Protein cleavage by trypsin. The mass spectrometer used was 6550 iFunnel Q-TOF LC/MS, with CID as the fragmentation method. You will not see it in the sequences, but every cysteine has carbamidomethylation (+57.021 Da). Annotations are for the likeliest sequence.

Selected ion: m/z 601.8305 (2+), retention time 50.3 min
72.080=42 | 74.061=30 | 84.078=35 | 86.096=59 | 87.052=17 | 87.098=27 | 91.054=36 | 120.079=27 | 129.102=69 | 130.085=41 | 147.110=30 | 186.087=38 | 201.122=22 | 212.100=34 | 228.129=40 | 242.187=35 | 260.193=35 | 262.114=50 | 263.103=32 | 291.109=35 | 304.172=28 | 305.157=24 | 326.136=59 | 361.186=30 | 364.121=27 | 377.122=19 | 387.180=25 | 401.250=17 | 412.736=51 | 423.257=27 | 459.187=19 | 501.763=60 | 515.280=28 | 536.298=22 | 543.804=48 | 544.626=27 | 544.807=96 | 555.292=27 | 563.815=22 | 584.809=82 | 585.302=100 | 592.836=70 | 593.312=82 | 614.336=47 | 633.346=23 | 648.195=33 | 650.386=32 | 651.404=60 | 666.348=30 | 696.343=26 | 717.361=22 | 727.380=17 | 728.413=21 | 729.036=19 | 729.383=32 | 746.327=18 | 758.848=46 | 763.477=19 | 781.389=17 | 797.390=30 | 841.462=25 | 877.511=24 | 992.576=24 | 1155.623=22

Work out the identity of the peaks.
86.096 → imm. L/I
129.102 → y1-H2O+
130.085 → y1-NH3+
147.110 → y1+
212.100 → b2+
242.187 → y2-H2O+
260.193 → y2+
423.257 → y3+
536.298 → y9-NH3++
544.807 → y9++
592.836 → prec-H2O++
593.312 → prec-NH3++
633.346 → y5-NH3+
650.386 → y5+
763.477 → y6+
877.511 → y7+

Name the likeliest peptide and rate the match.
NPNNLNLYLK
How sure: 99%

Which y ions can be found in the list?
y1, y2, y3, y5, y6, y7 and y9.

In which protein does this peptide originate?
Heat shock protein STI (L484_019004, W9R4M6, Morus notabilis), residues 167 to 176.

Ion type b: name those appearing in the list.
b2.